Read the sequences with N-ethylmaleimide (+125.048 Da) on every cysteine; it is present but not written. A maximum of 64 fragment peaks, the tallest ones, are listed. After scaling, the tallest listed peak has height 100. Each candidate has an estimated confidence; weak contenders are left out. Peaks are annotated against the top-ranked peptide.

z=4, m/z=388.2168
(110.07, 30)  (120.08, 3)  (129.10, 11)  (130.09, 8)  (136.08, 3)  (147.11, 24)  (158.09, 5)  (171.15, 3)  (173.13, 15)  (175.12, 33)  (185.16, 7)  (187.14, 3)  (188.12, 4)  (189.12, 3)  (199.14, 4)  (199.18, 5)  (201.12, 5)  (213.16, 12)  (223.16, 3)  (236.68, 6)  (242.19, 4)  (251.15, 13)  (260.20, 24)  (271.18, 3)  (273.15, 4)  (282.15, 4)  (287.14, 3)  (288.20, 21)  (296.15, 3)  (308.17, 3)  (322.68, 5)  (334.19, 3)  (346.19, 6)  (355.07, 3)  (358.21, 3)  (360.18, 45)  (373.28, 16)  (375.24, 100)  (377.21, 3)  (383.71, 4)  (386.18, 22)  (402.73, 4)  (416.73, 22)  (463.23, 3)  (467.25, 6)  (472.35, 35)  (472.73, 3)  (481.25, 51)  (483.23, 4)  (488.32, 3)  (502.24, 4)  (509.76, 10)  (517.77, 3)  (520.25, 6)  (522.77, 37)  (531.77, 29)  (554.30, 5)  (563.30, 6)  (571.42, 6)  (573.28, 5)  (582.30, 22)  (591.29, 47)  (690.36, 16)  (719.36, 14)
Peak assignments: 110.07 imm. H, 158.09 y1-NH3, 173.13 internal LS-CO, 175.12 y1, 188.12 y3²⁺, 201.12 internal LS, 271.18 y2-NH3, 288.20 y2, 334.19 internal PVH, 358.21 y3-NH3, 360.18 b6²⁺, 375.24 y3, 383.71 parent-H2O⁴⁺, 386.18 b3, 416.73 b7²⁺, 472.73 b8-NH3²⁺, 481.25 b8²⁺, 483.23 b4, 488.32 y4, 522.77 b9-H2O²⁺, 531.77 b9²⁺, 554.30 a5, 582.30 b5, 719.36 b6
Likeliest peptide: NRDPVHLETLSIR
Reliability: very strong
Modified residues: none
Calculated mass: 1548.8372 Da
Matched intensity: 59%
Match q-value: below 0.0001
Protein's organism: Drosophila melanogaster
Probable co-eluting peptide: LHGPDAVVIIK, 3+, precursor 387.90. Ions: 147.11 y1, 251.15 b2, 260.20 y2, 308.17 b3, 373.28 y3, 472.35 y4, 520.25 b5, 571.42 y5, 591.29 b6, 690.36 b7

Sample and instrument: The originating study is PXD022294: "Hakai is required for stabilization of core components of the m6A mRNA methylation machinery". The sample analysed here came from Drosophila melanogaster. Recorded for this sample: strain: S2R+; material: cells; genotype: control knockdown (lacZ dsRNA). The peptides result from digestion with trypsin. Which instrument and fragmentation? Q Exactive Plus and HCD.